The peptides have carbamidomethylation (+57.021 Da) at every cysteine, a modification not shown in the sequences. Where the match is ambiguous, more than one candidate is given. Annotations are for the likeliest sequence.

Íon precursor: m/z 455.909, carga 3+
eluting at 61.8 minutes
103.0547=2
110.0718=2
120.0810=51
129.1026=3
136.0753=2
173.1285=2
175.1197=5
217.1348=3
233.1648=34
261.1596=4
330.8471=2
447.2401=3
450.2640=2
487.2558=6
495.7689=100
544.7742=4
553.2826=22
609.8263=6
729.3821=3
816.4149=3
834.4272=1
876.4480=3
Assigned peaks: {"y1": 175.1197, "y7++": 447.2401, "y8++": 495.7689, "y8+++": 330.8471, "y9++": 553.2826, "y10++": 609.8263, "b2": 261.1596, "y6-NH3": 729.3821, "y7-NH3": 876.4480, "y8-NH3++": 487.2558, "y9-NH3++": 544.7742, "a2": 233.1648, "imm F": 120.0810}
Peptide candidates:
1) FIDPFCRIAAR	confident
Modifications: only the fixed ones
Molecular formula: C62H96N18O15S
Calculated monoisotopic mass: 1364.7023 Da
Cleavages seen: 5 of 10
Protein match: Ribosomal RNA processing protein 1 homolog A (RRP1, P56182)
Species: Homo sapiens
Residues the ladder does not order: F5-A10

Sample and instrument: Sample from Homo sapiens. The sample: strain: U2OS; treatment: hydroxyurea; time: 2 h; extract: His10-SUMO-2 conjugate purification (denaturing). The sample was digested using trypsin. The experiment used HCD for fragmentation.